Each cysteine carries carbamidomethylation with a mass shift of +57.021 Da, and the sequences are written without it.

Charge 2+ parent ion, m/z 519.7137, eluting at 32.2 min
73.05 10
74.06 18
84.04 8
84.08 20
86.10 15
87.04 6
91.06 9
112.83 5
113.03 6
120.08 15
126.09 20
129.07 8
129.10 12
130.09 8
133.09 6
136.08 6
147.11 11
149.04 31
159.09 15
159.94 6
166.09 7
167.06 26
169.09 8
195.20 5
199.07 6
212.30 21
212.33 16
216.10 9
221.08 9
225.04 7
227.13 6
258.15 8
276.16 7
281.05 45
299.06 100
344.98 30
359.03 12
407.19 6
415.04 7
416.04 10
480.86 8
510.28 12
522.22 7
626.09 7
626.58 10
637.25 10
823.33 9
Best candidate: TNWDDMEK
P(correct): 0.99
Not ruled out: n/a
PTMs: none
Formula: C43H63N11O17S
Error: +0.4 ppm
Share of listed intensity explained: 24%
Cleavages seen: 6 of 7
Neutral mass: 1037.413 Da
Peptide ends: one end was not made by the enzyme
Peak annotations: y1 at 147.11 | y2 at 276.16 | y3 at 407.19 | y4 at 522.22 | y5 at 637.25 | y6 at 823.33 | b2 at 216.10 | y1-18 at 129.10 | y1-17 at 130.09 | y2-18 at 258.15 | b2-17 at 199.07 | a1 at 74.06 | E-18 immonium at 84.04 | K-17 immonium at 84.08 | W immonium at 159.09

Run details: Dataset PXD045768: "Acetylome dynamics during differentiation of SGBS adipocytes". Species of origin: Homo sapiens. Sample details: strain: SGBS; material: differentiating adipocytes (cells); treatment: adipogenic differentiation; extract: acetyl-lysine immunoaffinity enriched peptides. Proteins were cut into peptides with trypsin. The instrument used was Q Exactive HF.